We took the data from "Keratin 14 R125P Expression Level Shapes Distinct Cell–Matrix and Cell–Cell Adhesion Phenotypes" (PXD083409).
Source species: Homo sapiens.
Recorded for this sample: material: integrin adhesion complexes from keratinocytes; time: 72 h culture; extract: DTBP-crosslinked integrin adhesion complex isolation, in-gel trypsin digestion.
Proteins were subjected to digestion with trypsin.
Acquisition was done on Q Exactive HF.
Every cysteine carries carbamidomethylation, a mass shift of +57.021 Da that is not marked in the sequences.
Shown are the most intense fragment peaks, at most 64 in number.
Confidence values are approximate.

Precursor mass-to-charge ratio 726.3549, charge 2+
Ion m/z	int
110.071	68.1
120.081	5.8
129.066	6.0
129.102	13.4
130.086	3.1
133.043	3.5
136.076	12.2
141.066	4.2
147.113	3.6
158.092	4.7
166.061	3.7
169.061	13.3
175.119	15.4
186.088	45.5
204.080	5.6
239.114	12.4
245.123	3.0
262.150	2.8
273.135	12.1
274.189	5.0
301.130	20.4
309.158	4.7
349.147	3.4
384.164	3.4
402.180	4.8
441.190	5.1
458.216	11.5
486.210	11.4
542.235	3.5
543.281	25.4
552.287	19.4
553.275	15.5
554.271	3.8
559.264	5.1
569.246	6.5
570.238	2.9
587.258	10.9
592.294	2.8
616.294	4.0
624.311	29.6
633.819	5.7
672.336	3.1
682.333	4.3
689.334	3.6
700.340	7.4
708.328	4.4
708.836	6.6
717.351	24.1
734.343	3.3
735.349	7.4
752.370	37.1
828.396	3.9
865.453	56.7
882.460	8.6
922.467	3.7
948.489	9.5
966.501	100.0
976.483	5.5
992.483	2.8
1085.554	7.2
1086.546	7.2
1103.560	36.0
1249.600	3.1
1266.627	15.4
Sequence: GQYHTLQAGFSSR
Confidence: 99%
PTMs: none
Elemental formula: C63H94N20O20
Calculated mass: 1450.6953 Da
Intensity explained: 86%
Taxon: Homo sapiens
Order not shown by the fragments: G1-Q2, G9-S11
Explained peaks:
110.071: H immonium
120.081: F immonium
129.066: internal-AG
136.076: Y immonium
158.092: a2
169.061: b2-NH3
175.119: y1
186.088: b2
239.114: internal-HT
245.123: y2-NH3
262.150: y2
273.135: internal-YH-CO
301.130: internal-YH
349.147: b3
384.164: internal-YHT-H2O
402.180: internal-YHT
458.216: a4
486.210: b4
543.281: y10-H2O^2+
552.287: y10^2+
553.275: y5
559.264: a5
569.246: b5-H2O
587.258: b5
624.311: y6
633.819: y11^2+
682.333: b6-H2O
689.334: y12-NH3^2+
700.340: b6
717.351: p-H2O^2+
735.349: y7-NH3
752.370: y7
828.396: b7
865.453: y8
948.489: y9-H2O
966.501: y9
1085.554: y10-H2O
1103.560: y10
1249.600: y11-NH3
1266.627: y11